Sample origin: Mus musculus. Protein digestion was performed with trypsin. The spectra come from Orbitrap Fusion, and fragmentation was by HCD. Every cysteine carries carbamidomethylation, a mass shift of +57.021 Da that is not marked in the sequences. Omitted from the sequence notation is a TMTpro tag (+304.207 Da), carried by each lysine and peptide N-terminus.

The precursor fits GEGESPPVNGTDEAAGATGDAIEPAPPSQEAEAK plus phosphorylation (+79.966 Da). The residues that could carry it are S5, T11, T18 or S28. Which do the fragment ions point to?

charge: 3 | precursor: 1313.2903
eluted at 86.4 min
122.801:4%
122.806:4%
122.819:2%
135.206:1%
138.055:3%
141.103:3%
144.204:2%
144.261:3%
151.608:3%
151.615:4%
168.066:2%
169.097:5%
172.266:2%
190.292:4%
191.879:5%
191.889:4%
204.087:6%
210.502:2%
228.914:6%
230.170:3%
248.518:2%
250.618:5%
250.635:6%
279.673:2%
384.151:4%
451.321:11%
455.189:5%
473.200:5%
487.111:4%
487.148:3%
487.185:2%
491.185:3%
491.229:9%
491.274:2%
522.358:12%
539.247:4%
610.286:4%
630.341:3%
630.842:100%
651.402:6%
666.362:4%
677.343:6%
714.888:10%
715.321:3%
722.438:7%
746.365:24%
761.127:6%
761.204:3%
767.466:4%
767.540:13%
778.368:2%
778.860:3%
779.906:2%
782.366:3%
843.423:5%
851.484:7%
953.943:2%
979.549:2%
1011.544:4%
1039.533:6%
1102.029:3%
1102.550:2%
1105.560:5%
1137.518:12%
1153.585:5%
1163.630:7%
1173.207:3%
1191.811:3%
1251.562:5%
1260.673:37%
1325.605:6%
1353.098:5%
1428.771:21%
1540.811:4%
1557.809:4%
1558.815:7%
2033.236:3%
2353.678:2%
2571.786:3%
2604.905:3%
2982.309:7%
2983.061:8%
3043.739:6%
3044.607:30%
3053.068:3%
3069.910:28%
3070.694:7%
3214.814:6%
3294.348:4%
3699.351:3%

The fragment evidence, b8 at 1137.518 and b9 at 1251.562, agrees with S5 but not with T11. The observation of b8 at 1137.518 and b9 at 1251.562 is consistent with S5 and inconsistent with T18. The modification must be on S5, not on S28, to fit y9^2 at 630.842, y9 at 1260.673 and y11 at 1428.771. The site is S5, that is, GEGES[Phospho]PPVNGTDEAAGATGDAIEPAPPSQEAEAK.

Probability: 0.99
Peak assignments: 141.10: internal PA-28, 169.10: internal PA, 451.32: y1, 522.36: y2, 539.25: internal PPSQE, 610.29: internal PPSQEA, 630.84: y9^2, 651.40: y3, 666.36: y10^2, 677.34: b4, 714.89: y11^2, 722.44: y4, 746.37: b5-98, 843.42: b6-98, 851.48: y5, 979.55: y6, 1039.53: b8-98, 1137.52: b8, 1153.59: b9-98, 1163.63: y8, 1251.56: b9, 1260.67: y9, 1428.77: y11, 1557.81: y12, 1558.82: y12 13C